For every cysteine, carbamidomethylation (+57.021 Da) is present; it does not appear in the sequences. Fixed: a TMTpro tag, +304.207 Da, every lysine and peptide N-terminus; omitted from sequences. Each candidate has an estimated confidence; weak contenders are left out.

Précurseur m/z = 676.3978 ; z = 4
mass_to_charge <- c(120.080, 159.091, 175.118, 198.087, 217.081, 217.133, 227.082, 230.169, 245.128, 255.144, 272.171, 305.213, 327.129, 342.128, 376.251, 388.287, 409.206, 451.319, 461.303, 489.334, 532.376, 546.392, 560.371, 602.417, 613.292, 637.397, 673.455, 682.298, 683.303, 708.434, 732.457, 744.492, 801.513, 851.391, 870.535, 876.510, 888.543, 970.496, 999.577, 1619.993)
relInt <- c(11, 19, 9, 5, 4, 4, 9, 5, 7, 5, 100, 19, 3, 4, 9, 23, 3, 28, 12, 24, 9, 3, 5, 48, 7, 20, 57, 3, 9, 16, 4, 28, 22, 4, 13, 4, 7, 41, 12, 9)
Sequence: AIIAAGSEAVKLPFIPEDPR (prob. 0.99)
Monoisotopic mass: 2701.5664 Da
Precursor mass error: -1.6 ppm
Explained intensity: 73%
Cleavages seen: 12 of 19
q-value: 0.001
Measured neutral mass: 2701.562 Da
Ions assigned:
175.12  y1
272.17  y2
613.29  y5
970.50  y8
376.25  b1
489.33  b2
602.42  b3
673.46  b4
744.49  b5
801.51  b6
888.54  b7
1619.99  b11
255.14  y2-NH3
870.54  b7-H2O
999.58  b8-H2O
217.08  int(SE)
217.13  int(PF-CO)
245.13  int(PF)
342.13  int(PED)
532.38  int(VK)
546.39  int(KL)
732.46  int(EAVK)
120.08  immonium F
305.21  tag ion

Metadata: Enzyme: trypsin. Data acquired on Orbitrap Exploris 480. Fragment peaks have been charge-reduced to 1+ wherever their charge could be determined.